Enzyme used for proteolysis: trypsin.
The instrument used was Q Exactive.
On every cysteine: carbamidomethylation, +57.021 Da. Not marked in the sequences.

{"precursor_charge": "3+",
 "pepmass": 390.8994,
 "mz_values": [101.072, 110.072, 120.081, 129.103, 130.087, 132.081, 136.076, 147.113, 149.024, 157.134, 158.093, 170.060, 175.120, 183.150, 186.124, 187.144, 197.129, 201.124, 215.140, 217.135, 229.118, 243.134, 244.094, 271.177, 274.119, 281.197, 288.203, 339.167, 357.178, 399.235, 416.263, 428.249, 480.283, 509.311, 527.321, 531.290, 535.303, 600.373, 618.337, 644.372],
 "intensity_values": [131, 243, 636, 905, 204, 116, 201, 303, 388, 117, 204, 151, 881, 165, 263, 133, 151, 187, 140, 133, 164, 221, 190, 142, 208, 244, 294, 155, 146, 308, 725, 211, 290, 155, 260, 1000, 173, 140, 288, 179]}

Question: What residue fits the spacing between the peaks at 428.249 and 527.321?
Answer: The gap is 99.072, which matches valine (V), residue mass 99.068.

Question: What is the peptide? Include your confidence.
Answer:
1. GKLEVLDQLR 99%

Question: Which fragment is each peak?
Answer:
- 101.07: imm. Q
- 158.09: y1-NH3
- 175.12: y1
- 186.12: b2
- 201.12: internal-EV-CO
- 215.14: internal-LE-CO
- 229.12: internal-EV
- 243.13: internal-LE
- 244.09: internal-DQ
- 271.18: y2-NH3
- 281.20: b3-H2O
- 288.20: y2
- 357.18: internal-LDQ
- 399.24: y3-NH3
- 416.26: y3
- 428.25: b4
- 509.31: b5-H2O
- 527.32: b5
- 531.29: y4
- 644.37: y5

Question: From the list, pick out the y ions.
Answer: y1, y2, y3, y4 and y5.

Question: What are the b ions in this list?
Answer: b2, b4 and b5.